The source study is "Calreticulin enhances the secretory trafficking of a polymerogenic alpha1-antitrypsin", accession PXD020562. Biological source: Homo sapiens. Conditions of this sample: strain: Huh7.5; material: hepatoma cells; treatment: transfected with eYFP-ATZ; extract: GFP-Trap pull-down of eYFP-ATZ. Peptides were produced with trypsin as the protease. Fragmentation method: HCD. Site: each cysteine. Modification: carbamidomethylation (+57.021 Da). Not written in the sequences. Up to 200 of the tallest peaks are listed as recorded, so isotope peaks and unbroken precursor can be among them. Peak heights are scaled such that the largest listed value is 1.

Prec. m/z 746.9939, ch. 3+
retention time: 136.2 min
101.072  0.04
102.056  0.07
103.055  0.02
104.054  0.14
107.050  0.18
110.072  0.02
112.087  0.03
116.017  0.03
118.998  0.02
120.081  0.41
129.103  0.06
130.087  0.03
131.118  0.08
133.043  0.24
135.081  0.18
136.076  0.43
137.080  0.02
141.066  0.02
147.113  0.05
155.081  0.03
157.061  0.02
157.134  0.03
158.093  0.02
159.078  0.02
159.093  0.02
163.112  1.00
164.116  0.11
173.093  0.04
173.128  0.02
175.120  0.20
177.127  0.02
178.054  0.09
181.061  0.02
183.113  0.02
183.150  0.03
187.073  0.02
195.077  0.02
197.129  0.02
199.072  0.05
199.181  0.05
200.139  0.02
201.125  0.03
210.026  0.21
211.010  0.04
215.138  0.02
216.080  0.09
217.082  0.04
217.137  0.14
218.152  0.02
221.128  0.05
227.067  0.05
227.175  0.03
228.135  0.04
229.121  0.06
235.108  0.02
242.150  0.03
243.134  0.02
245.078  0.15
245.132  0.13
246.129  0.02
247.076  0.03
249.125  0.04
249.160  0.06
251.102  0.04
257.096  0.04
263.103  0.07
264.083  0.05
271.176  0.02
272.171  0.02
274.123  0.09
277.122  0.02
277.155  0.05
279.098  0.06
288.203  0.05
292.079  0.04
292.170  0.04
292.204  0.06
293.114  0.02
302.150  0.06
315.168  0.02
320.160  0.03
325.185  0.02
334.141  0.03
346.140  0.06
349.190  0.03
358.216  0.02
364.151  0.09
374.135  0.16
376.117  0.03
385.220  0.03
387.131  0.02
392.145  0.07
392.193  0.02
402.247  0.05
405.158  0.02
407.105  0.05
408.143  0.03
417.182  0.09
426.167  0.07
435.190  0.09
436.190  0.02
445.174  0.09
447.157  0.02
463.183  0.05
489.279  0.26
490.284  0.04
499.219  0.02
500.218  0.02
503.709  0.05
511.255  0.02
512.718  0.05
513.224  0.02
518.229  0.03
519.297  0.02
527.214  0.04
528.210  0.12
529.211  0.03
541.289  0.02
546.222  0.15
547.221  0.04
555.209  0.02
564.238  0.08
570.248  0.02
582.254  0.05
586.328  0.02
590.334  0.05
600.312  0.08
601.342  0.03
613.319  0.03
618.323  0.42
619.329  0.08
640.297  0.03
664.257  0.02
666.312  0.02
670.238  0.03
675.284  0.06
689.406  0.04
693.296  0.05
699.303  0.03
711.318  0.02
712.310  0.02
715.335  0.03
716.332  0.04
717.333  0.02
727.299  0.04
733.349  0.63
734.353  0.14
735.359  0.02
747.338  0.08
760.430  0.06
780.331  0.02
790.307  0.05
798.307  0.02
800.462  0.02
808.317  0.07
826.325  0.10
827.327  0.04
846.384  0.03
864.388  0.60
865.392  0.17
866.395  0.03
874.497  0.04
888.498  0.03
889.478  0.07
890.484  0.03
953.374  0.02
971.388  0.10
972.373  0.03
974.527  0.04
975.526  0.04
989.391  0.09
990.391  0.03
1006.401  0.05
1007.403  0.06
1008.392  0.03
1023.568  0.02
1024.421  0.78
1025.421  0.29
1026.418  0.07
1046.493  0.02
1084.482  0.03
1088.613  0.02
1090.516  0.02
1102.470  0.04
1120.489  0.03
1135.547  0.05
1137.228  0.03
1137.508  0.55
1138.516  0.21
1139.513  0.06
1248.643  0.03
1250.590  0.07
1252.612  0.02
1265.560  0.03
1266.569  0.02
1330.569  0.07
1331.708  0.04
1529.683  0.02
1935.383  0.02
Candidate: EDFATFDYILCMDESNLR 0.99
Error: -0.5 ppm | Share of listed intensity explained: 64% | Cleavages seen: 15 of 17 | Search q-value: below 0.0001 | From protein: Low molecular weight phosphotyrosine protein phosphatase (ACP1, P24666) | Position in protein: 81-98 | Observed mass: 2237.960 Da | Order taken from the database: E1-D2, F6-D7
What each peak is: 102.06 a_1, 104.05 imm M, 112.09 imm R-NH3, 120.08 imm F, 133.04 imm C(cam), 136.08 imm Y, 137.08 imm Y M+1, 155.08 int AT-H2O, 158.09 y_1-NH3, 173.09 int AT, 175.12 y_1, 199.07 int ES-H2O, 199.18 int IL-CO, 200.14 int NL-CO, 217.08 int ES, 221.13 int TF-CO, 227.07 b_2-H2O, 227.18 int IL, 228.14 int NL, 235.11 int DF-CO, 245.08 b_2, 246.13 int LC-CO, 247.08 int MD, 249.13 int TF, 249.16 int YI-CO, 251.10 int DY-CO, 263.10 int DF, 264.08 int CM-CO, 271.18 y_2-NH3, 274.12 int LC, 277.16 int YI, 279.10 int DY, 288.20 y_2, 292.08 int CM, 302.15 int FAT-H2O, 315.17 int SNL, 320.16 int FAT, 334.14 int DFA, 364.15 a_3, 374.14 b_3-H2O, 376.12 int MDE, 385.22 y_3-NH3, 392.15 b_3, 402.25 y_3, 407.11 int CMD, 426.17 int FDY, 435.19 a_4, 436.19 a_4 M+1, 445.17 b_4-H2O, 463.18 b_4, 489.28 y_4, 490.28 y_4 M+1, 503.71 y_8-H2O 2+, 512.72 y_8 2+, 513.22 y_8 2+ M+1, 527.21 int TFDY, 546.22 b_5-H2O, 547.22 b_5-H2O M+1, 564.24 b_5, 600.31 y_5-H2O, 618.32 y_5, 619.33 y_5 M+1, 693.30 b_6-H2O, 715.34 y_6-H2O, 716.33 y_6-NH3, 717.33 y_6-NH3 M+1, 733.35 y_6, 734.35 y_6 M+1, 735.36 y_6 M+2, 808.32 b_7-H2O, 826.33 b_7, 827.33 b_7 M+1, 846.38 y_7-H2O, 864.39 y_7, 865.39 y_7 M+1, 866.40 y_7 M+2, 971.39 b_8-H2O, 989.39 b_8, 990.39 b_8 M+1, 1006.40 y_8-H2O, 1007.40 y_8-NH3, 1024.42 y_8, 1025.42 y_8 M+1, 1026.42 y_8 M+2, 1102.47 b_9, 1120.49 y_9-NH3, 1137.51 y_9, 1138.52 y_9 M+1, 1139.51 y_9 M+2, 1250.59 y_10